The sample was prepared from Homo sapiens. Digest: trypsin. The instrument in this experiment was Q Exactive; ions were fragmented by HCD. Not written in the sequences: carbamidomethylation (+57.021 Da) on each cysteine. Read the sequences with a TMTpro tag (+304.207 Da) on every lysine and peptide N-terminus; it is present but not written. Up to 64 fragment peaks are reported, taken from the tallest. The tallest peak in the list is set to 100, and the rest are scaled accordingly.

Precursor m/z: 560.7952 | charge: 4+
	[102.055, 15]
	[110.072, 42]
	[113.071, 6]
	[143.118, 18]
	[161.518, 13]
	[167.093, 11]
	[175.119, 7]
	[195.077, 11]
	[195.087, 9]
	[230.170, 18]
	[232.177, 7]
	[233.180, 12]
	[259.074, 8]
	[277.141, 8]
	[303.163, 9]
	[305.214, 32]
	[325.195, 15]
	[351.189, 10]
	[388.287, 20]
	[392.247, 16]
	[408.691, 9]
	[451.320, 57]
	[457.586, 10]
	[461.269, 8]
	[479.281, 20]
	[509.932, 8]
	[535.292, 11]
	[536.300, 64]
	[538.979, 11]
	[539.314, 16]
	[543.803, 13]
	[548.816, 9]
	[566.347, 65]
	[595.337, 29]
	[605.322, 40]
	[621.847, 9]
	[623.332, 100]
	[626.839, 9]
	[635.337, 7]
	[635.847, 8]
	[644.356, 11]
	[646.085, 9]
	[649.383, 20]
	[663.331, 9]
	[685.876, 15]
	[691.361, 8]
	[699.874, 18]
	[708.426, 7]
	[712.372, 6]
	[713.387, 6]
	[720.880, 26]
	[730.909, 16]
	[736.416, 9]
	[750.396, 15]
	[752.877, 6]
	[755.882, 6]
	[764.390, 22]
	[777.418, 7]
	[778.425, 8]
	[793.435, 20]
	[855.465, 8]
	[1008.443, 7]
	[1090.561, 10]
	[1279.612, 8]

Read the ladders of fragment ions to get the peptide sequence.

A precursor at m/z 560.7952 with charge 4+ means a neutral mass of 2239.152 Da.

The y ions, taken from the C-terminus, build up from water plus a proton (19.018):
y1 451.320: +432.302 = K(+304.21)
y2 566.347: +115.027 = D
y3 713.387: +147.040 = M(+15.99)
Between the last y ion and the whole peptide (MH+): 1526.77 = a gap of unknown composition

With a proton (1.007) as the starting point, the b ladder from the N-terminus reads:
b1 392.247: +391.240 = S with the terminal +304.21
b2 479.281: +87.034 = S
b3 536.300: +57.019 = G
b4 623.332: +87.032 = S
b5 736.416: +113.084 = L/I
b6 793.435: +57.019 = G

From b 793.435, y 713.387 and the neutral mass: 734.34 = a gap of unknown composition

So far the sequence reads SSGSLG<734.34>M[Oxidation]DK, with masses in place of the unread parts. Any L could be I.

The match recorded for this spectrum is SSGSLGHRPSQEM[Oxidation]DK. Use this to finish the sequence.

- HRPSQE: calculated 734.346, observed 734.34
The peptide's calculated mass is 2239.151 Da.

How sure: very high
Peak annotations: y1 +K at 451.32 | y2 +D at 566.35 | y3 +M[Oxidation] at 713.39 | y10²⁺ at 752.88 | b1 +S at 392.25 | b2 +S at 479.28 | b3 +G at 536.30 | b4 +S at 623.33 | b5 +L at 736.42 | b6 +G at 793.44 | b8²⁺ +HR at 543.80 | b10²⁺ +PS at 635.85 | b11²⁺ +Q at 699.87 | b12²⁺ +E at 764.39 | b12³⁺ at 509.93 | y3-CH4SO at 649.38 | y4-CH4SO at 778.43 | y10-CH4SO²⁺ at 720.88 | b2-H2O at 461.27 | b4-H2O at 605.32 | b8-NH3²⁺ at 535.29 | b10-H2O²⁺ at 626.84 | b11-NH3²⁺ at 691.36 | b12-NH3²⁺ at 755.88 | a4 at 595.34 | a5 at 708.43 | internal-GH-CO at 167.09 | internal-GH at 195.09 | internal-GHR at 351.19 | immonium E at 102.06 | immonium H at 110.07 | cleaved tag at 305.21